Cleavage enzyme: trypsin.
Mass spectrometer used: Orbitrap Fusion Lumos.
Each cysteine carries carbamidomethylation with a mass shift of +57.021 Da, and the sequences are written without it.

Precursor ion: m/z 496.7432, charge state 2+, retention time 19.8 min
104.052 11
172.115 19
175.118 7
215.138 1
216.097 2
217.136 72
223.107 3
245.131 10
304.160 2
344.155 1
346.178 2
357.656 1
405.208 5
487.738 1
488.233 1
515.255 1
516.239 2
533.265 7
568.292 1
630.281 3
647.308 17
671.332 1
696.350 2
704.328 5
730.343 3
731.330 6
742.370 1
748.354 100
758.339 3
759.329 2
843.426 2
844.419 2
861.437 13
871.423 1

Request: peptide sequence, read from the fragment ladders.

The precursor has m/z 496.7432 and charge 2+, which gives a neutral mass of 991.472 Da.

y series read C-terminus first; origin at water plus a proton (19.018):
y1 175.118: +156.100 = R
y2 304.160: +129.042 = E
y3 405.208: +101.048 = T
y4 533.265: +128.057 = Q
y5 647.308: +114.043 = N
y6 748.354: +101.046 = T
y7 861.437: +113.083 = L/I
Delta (MH+ - last y): 131.04 = M

b series from the N-terminal end, starting value H+ (1.007):
b2 245.131: +244.124 = maybe F + P, or L/I + M; order not shown
b3 346.178: +101.047 = T

Peptide match MITNQTER; calc. mass 991.476 Da. The masses do not tell L from I, so that choice is not read from the ladders.

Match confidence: very high
Ion assignments:
ion	m/z
immonium M	104.052
y1+	175.118
int IT	215.138
int TN	216.097
a2+	217.136
b2+	245.131
y2+	304.160
int TNQ	344.155
b3+	346.178
y3+	405.208
precursor-H2O++	487.738
precursor-NH3++	488.233
y4-H2O+	515.255
y4-NH3+	516.239
y4+	533.265
y5-NH3+	630.281
y5+	647.308
y6-H2O+	730.343
y6-NH3+	731.330
y6+	748.354
y7-H2O+	843.426
y7-NH3+	844.419
y7+	861.437